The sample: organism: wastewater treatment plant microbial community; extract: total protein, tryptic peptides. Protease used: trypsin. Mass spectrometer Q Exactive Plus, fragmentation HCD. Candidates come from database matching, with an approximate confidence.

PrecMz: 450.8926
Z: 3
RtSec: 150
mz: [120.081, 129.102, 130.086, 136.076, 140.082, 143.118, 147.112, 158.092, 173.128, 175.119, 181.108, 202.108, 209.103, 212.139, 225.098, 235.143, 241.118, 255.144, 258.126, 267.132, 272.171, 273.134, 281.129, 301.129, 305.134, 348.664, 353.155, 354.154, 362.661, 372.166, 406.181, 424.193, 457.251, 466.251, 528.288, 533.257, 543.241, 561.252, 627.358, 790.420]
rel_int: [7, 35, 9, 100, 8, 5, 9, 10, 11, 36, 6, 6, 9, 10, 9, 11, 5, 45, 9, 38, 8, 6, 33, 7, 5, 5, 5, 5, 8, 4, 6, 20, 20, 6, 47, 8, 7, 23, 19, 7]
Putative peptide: HSQAHYVAGGAPR, near certain, 99%
Calculated mass: 1349.6589 Da; Error: -2.2 ppm; Matched intensity: 71%; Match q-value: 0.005; Observed mass: 1349.656 Da; Specificity: one end was not made by the enzyme; Order taken from the database: H1-S2, G9-A11
Fragment matches: 136.076 is imm Y, 528.288 is y6, 255.144 is y2-NH3, 175.119 is y1, 281.129 is b5++, 561.252 is b5, 424.193 is b4, 457.251 is y5, 627.358 is y7, 158.092 is y1-NH3, 225.098 is b2, 209.103 is AH internal, 533.257 is a5, 362.661 is b6++, 272.171 is y2, 301.129 is HY internal, 790.420 is y8, 543.241 is b5-H2O, 406.181 is b4-H2O, 181.108 is AH-CO internal, 273.134 is HY-CO internal, 353.155 is b3, 372.166 is AHY internal